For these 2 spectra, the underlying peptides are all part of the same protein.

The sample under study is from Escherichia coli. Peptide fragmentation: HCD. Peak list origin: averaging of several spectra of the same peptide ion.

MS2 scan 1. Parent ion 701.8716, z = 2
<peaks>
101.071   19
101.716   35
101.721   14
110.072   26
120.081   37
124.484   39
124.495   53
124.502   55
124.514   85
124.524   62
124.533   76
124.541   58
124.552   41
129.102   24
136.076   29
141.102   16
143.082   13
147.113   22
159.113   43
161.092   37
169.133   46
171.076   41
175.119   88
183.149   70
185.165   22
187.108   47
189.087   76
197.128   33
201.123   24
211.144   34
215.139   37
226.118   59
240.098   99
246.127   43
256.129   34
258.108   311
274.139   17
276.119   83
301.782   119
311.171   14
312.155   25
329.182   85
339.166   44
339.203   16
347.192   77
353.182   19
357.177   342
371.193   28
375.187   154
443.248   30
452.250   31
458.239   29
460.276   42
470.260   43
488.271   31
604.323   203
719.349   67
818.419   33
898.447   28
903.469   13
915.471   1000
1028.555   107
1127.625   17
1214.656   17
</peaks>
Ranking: {"TSSVIPVDGLC[+57.0215]VR": "99%"}
Fragment annotation:
159.113: internal SV-CO
161.092: a2
169.133: internal PV-CO
171.076: b2-H2O
175.119: y1
183.149: internal IP-CO
187.108: internal SV
189.087: b2
197.128: internal PV
211.144: internal IP
256.129: internal SSV-H2O
258.108: b3-H2O
274.139: internal SSV
276.119: b3
312.155: internal PVD
347.192: a4
357.177: b4-H2O
375.187: b4
458.239: y8++
460.276: a5
470.260: b5-H2O
488.271: b5
604.323: y5
719.349: y6
818.419: y7
898.447: y8-NH3
915.471: y8
1028.555: y9
1127.625: y10
1214.656: y11

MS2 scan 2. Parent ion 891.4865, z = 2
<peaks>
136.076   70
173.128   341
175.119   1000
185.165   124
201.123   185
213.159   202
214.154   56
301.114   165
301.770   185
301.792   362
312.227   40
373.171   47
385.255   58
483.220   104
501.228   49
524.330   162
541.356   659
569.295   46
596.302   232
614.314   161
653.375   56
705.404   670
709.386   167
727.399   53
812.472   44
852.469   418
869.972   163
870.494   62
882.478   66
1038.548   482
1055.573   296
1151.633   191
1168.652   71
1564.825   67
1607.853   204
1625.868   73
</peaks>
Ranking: {"TVGDQLLWGAAEPLRR": "99%"}
Fragment annotation:
173.128: a2
175.119: y1
201.123: b2
301.114: internal GDQ
373.171: b4
483.220: b5-H2O
501.228: b5
524.330: y4-NH3
541.356: y4
596.302: b6-H2O
614.314: b6
653.375: y5-NH3
705.404: y12++
709.386: b7-H2O
727.399: b7
812.472: y7
852.469: y8-NH3
882.478: prec-H2O++
1038.548: y9-NH3
1055.573: y9
1151.633: y10-NH3
1168.652: y10
1564.825: y14-NH3
1607.853: b15

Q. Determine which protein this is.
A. Aspartate-semialdehyde dehydrogenase (asd, P0A9Q9).

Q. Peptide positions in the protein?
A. TSSVIPVDGLCVR (255-267), TVGDQLLWGAAEPLRR (346-361).

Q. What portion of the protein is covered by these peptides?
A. The peptides include 29 of the 367 residues of the protein (8%).